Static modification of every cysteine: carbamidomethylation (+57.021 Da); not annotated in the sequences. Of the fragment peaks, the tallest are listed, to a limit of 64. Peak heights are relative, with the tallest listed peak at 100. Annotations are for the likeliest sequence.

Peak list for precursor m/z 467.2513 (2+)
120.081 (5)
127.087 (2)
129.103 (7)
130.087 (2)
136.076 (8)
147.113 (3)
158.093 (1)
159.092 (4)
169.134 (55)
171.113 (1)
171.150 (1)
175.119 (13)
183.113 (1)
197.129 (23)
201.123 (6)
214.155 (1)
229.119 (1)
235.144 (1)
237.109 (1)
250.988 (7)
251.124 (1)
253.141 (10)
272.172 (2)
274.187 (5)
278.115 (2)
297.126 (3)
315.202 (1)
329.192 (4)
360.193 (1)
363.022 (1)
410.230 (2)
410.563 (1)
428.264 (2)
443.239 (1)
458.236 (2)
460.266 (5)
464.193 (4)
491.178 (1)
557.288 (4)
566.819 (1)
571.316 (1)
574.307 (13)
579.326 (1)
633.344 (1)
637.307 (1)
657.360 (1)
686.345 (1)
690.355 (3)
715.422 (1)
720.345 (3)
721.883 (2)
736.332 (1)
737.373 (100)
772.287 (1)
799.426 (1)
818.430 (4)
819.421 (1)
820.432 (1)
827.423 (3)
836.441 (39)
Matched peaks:
136.076	immonium Y
158.093	y1-NH3
159.092	immonium W
169.134	a2
175.119	y1
197.129	b2
274.187	y2
278.115	int YN
360.193	b3
443.239	y3-NH3
460.266	y3
464.193	int YNW
557.288	y4-NH3
574.307	y4
720.345	y5-NH3
737.373	y5
819.421	y6-NH3
820.432	y6-NH3 13C
836.441	y6
First choice: PVYNWVR (firm, 99%)
Mods: none; Calculated monoisotopic mass: 932.4868 Da; Precursor mass error: +1.3 ppm; Matched intensity: 75%; Source protein: V-set and immunoglobulin domain-containing protein 2 (VSIG2, Q96IQ7); Residues whose order the peaks leave open: none

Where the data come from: Sample origin: Homo sapiens. Proteins were digested with trypsin. Note that fragmentation was by HCD.